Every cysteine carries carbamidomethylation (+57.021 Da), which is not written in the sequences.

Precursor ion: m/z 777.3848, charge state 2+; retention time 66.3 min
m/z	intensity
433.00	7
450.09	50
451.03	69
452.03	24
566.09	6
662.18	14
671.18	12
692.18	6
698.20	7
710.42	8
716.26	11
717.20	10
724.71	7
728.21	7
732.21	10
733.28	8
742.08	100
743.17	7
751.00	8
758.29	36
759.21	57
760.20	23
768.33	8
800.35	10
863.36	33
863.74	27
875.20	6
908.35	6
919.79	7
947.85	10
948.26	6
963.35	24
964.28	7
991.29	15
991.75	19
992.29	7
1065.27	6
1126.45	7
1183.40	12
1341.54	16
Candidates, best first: {"VLSAGYYDAYYIR": "99%"}
Formula: C74H104N16O21
Monoisotopic mass: 1552.7562 Da
Matched intensity: 29%
Bonds covered: 6 of 12
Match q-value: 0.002
Observed mass: 1552.755 Da
Termini: one end was not made by the enzyme
Residues whose order the peaks leave open: V1-L2, S3-A4, D8-Y10, Y11-R13
Identified fragments:
* 451.03 = y3
* 452.03 = y3 isotope
* 662.18 = y11-H2O^2
* 671.18 = y11^2
* 768.33 = precursor-H2O^2
* 800.35 = y6
* 963.35 = y7
* 964.28 = y7 isotope
* 1126.45 = y8
* 1183.40 = y9
* 1341.54 = y11

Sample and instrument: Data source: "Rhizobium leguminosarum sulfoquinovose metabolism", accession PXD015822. Source species: Rhizobium cf. leguminosarum. Peptides were produced with trypsin as the protease. Measured on LTQ Orbitrap Elite (CID). MS2 resolution: low (0.5 m/z tolerance).